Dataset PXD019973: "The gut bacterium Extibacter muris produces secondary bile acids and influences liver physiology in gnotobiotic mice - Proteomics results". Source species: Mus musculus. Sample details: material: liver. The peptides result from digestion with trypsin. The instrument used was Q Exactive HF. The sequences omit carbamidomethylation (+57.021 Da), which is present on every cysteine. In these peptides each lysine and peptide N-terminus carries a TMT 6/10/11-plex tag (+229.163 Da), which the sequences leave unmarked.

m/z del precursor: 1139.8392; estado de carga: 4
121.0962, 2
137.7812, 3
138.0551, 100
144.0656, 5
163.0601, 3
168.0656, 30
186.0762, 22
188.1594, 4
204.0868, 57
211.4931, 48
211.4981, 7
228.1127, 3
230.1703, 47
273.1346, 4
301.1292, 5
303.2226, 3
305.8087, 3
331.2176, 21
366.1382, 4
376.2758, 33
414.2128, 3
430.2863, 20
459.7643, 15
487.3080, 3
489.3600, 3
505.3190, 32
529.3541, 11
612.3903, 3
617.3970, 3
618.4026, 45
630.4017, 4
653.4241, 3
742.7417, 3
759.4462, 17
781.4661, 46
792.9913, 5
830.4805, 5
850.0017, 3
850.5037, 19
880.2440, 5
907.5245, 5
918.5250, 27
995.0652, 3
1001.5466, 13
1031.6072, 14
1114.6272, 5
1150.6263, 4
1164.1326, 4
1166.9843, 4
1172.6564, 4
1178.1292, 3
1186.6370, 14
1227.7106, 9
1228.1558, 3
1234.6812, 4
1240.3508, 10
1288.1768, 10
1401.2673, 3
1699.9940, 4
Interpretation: TVVTEAGNLLKDNATQEEILHYLEK plus an N-glycan near 1038 Da; its composition is open, taking the precursor as the M+2 isotope peak
Confidence: highly likely, 90%
Neutral mass: 4555.328 Da
Ions assigned:
138.0551 HexNAc fragment oxonium
144.0656 HexNAc fragment oxonium
168.0656 HexNAc-2H2O oxonium
186.0762 HexNAc-H2O oxonium
204.0868 HexNAc oxonium
230.1703 intact tag
273.1346 internal HY-CO
301.1292 internal HY
303.2226 a1
331.2176 b1
366.1382 HexHexNAc oxonium
376.2758 y1
414.2128 internal LHY
430.2863 b2
459.7643 y5 2+
487.3080 y2-H2O
505.3190 y2
529.3541 b3
612.3903 b4-H2O
618.4026 y3
630.4017 b4
759.4462 b5
781.4661 y4
792.9913 b11 2+
830.4805 b6
850.5037 b12 2+
907.5245 b13 2+
918.5250 y5
1001.5466 b8
1031.6072 y6
1114.6272 b9
1172.6564 Y0 3+
1178.1292 b18-NH3 2+
1186.6370 b18 2+
1227.7106 b10
1240.3508 Y1 3+
1699.9940 b12